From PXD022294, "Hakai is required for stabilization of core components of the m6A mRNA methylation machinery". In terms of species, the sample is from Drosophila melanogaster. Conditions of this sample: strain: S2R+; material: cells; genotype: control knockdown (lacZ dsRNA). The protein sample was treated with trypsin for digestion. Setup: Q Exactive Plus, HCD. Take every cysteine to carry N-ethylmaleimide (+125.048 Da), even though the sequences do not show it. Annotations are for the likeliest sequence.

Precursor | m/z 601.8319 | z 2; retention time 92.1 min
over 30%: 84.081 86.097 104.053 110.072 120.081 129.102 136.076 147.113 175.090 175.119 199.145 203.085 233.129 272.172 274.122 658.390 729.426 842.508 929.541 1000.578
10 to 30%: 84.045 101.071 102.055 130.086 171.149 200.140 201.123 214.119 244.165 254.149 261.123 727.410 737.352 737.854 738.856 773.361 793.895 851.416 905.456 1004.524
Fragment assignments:
84.045  imm. Q-NH3
84.081  imm. K-NH3
86.097  imm. L/I
101.071  imm. Q
104.053  imm. M
129.102  y1-H2O
130.086  y1-NH3
147.113  y1
171.149  int(VV-CO)
175.090  a2
199.145  int(VV)
201.123  int(SL)
203.085  b2
214.119  int(NV)
274.122  b3
658.390  y6
729.426  y7
842.508  y8
929.541  y9
1000.578  y10
ID: MAASLAAQNVVK, confident, 99%
PTMs: none; Monoisotopic mass: 1201.6489 Da; Precursor mass error: +0.3 ppm; Cleavages seen: 6 of 11; Source protein: Very long chain fatty acid elongase 6 (Baldspot, Q9VV87); Residues: 274-285; Species: Drosophila melanogaster; Observed mass: 1201.649 Da; Order taken from the database: M1-A2, A7-V11